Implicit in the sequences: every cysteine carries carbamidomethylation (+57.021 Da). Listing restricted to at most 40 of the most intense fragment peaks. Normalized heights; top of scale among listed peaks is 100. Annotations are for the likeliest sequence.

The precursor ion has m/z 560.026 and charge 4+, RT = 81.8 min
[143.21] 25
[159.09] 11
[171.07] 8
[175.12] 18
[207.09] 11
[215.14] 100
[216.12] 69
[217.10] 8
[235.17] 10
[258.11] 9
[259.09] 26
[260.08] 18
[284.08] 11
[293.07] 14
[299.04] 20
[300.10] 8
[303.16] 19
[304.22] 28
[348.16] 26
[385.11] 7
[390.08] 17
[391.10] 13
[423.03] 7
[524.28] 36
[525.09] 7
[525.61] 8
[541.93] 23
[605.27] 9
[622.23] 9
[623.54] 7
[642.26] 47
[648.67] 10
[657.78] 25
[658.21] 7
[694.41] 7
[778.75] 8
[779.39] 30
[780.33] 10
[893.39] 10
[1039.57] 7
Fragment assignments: 175.12 is y_1 +R, 207.09 is y_3^2+ +TH, 293.07 is y_5^2+ +AT, 642.26 is y_6 +G, 779.39 is y_7 +H, 390.08 is y_7^2+, 1039.57 is y_9 +FL, 657.78 is y_11^2+ +CD, 778.75 is y_13^2+ +EI, 171.07 is b_2 +GI, 284.08 is b_3 +L, 780.33 is y_7 13C
Candidate sequences:
1. GILAYYEICDFLHGATTHR: 99%
Chemical formula: C101H149N27O29S | Monoisotopic mass: 2236.0735 Da | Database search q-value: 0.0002 | Measured neutral mass: 2236.075 Da

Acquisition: Protein cleavage by trypsin. The fragments were produced by HCD. Fragments were measured at unit resolution, so match them within 0.5 m/z.